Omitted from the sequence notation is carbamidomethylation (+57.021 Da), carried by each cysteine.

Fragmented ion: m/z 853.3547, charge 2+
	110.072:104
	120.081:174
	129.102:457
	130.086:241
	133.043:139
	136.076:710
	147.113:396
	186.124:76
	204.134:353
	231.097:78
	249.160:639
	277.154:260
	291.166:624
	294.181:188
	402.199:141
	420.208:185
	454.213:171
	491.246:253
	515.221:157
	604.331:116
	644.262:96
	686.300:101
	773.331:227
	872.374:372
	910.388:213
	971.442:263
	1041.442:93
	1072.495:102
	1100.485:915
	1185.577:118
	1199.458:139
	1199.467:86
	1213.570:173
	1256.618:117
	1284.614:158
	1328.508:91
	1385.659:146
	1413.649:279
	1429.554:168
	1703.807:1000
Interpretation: YLTECEHSTMCFK
Match confidence: 99%
Other candidates: none close
Mass error: +0.1 ppm
Share of listed intensity explained: 42%
Backbone bonds with an ion: 9 of 12
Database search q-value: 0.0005
Precursor neutral mass: 1704.695 Da
Order not shown by the fragments: Y1-L2, C5-E6, T9-M10
Peak annotations: 110.072 imm H | 120.081 imm F | 129.102 y1-H2O | 130.086 y1-NH3 | 133.043 imm C(cam) | 136.076 imm Y | 147.113 y1 | 249.160 a2 | 277.154 b2 | 294.181 y2 | 454.213 y3 | 686.300 y5 | 773.331 y6 | 910.388 y7 | 1199.467 y9 | 1328.508 y10 | 1429.554 y11

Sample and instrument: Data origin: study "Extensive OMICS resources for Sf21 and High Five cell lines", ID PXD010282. Organisms in this study: Spodoptera frugiperda and Trichoplusia ni. Proteolytic enzyme: trypsin. Where isotope peaks gave a fragment's charge, it was converted to its singly charged m/z.